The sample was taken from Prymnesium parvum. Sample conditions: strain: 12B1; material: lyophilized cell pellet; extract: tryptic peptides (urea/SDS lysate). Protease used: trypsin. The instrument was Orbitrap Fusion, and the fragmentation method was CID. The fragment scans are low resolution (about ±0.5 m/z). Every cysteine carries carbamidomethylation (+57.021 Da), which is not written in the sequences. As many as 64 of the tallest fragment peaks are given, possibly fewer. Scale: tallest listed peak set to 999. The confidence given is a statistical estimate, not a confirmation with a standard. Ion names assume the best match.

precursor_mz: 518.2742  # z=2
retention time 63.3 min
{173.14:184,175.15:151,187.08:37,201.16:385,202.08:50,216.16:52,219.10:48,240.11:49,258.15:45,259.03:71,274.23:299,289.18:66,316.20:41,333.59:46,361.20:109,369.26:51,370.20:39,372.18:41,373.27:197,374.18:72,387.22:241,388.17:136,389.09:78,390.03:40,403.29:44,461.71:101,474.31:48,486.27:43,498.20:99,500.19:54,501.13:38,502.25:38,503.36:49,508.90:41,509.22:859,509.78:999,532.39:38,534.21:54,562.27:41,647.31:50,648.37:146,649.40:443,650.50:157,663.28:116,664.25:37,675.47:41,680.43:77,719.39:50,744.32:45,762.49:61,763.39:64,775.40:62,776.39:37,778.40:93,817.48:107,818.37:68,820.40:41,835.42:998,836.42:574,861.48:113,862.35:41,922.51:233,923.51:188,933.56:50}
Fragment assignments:
m/z 175.15: y_1
m/z 274.23: y_2
m/z 373.27: y_3
m/z 649.40: y_5
m/z 778.40: y_6
m/z 835.42: y_7
m/z 922.51: y_8
m/z 461.71: y_8++
m/z 201.16: b_2
m/z 258.15: b_3
m/z 387.22: b_4
m/z 663.28: b_6
m/z 762.49: b_7
m/z 861.48: b_8
m/z 503.36: y_4-NH3
m/z 817.48: y_7-H2O
m/z 240.11: b_3-H2O
m/z 369.26: b_4-H2O
m/z 498.20: b_5-H2O
m/z 744.32: b_7-H2O
m/z 173.14: a_2
m/z 509.22: p-H2O++
m/z 650.50: y_5 iso1
m/z 664.25: b_6 iso1
m/z 836.42: y_7 iso1
m/z 862.35: b_8 iso1
Peptide: LSGEEFVVR - 99%
Modified residues: none
Calculated mass: 1034.5397 Da
Error: -5.6 ppm
Cleavages seen: 7 of 8
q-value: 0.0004
Source protein: glycerol-3-phosphate dehydrogenase (AB1Y20_021276, A0AB34JLL2)
Location: 303-311
Protein's organism: Prymnesium parvum